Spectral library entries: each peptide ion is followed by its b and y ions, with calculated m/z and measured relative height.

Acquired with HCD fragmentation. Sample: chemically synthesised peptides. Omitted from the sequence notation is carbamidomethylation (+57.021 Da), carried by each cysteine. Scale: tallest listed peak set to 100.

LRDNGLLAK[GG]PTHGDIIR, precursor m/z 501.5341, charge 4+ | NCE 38
175.119	18	y(1)
278.646	3	b(5)(2+)
288.203	8	y(2)
303.503	2	y(8)(3+)
335.188	2	b(6)(2+)
355.701	21	y(6)(2+)
384.216	2	y(9)(3+)
385.219	4	b(3)
401.287	16	y(3)
406.225	7	y(7)(2+)
454.751	29	y(8)(2+)
499.262	5	b(4)
516.314	5	y(4)
556.284	86	b(5)
573.336	28	y(5)
575.820	18	y(9)(2+)
611.339	8	y(10)(2+)
667.881	3	y(11)(2+)
669.368	46	b(6)
710.394	19	y(6)
782.452	7	b(7)
811.442	14	y(7)
853.489	3	b(8)
908.495	100	y(8)

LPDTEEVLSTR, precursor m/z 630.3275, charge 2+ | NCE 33
175.119	7	y(1)
211.144	7	b(2)
276.167	4	y(2)
326.171	8	b(3)
363.199	20	y(3)
427.219	3	b(4)
476.283	25	y(4)
556.261	2	b(5)
573.786	100	y(10)(2+)
575.351	26	y(5)
685.304	3	b(6)
704.394	37	y(6)
784.372	4	b(7)
833.436	29	y(7)
934.484	55	y(8)
1049.511	76	y(9)
1146.564	22	y(10)

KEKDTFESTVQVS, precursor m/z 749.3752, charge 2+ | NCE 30
106.050	9	y(1)
205.118	13	y(2)
258.145	3	b(2)
333.177	10	y(3)
386.240	4	b(3)
501.267	4	b(4)
533.756	11	b(9)(2+)
583.290	18	b(10)(2+)
602.314	6	b(5)
647.320	45	b(11)(2+)
696.854	21	b(12)(2+)
749.368	100	y(7)
878.425	16	b(7)
965.457	8	b(8)
1066.505	11	b(9)
1165.573	29	b(10)
1293.632	12	b(11)

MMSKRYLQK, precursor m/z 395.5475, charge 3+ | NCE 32
147.113	45	y(1)
263.088	6	b(2)
275.171	10	y(2)
354.214	3	y(5)(2+)
388.255	4	y(3)
418.261	10	y(6)(2+)
455.736	2	b(7)(2+)
461.777	86	y(7)(2+)
527.297	100	y(8)(2+)
551.319	6	y(4)
707.420	18	y(5)
835.515	12	y(6)
910.464	2	b(7)
922.547	23	y(7)

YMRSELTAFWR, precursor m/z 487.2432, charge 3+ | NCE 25
175.119	7	y(1)
254.637	11	y(3)(2+)
290.156	9	y(4)(2+)
334.147	12	b(5)(2+)
340.679	12	y(5)(2+)
361.198	35	y(2)
390.689	11	b(6)(2+)
397.221	2	y(6)(2+)
441.213	19	b(7)(2+)
451.212	3	b(3)
476.731	6	b(8)(2+)
508.267	100	y(3)
579.304	100	y(4)
583.309	20	y(9)(2+)
648.830	25	y(10)(2+)
667.287	59	b(5)
680.352	65	y(5)
780.371	50	b(6)
793.436	4	y(6)
881.419	15	b(7)
952.456	12	b(8)

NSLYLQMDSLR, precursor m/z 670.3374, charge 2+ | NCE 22
175.119	8	y(1)
202.082	27	b(2)
315.166	74	b(3)
375.235	11	y(3)
431.726	4	y(7)(2+)
478.230	34	b(4)
490.262	16	y(4)
513.258	6	y(8)(2+)
591.314	14	b(5)
613.316	5	y(10)(2+)
621.302	37	y(5)
719.372	6	b(6)
749.361	64	y(6)
850.413	4	b(7)
862.445	82	y(7)
1025.508	100	y(8)
1138.593	34	y(9)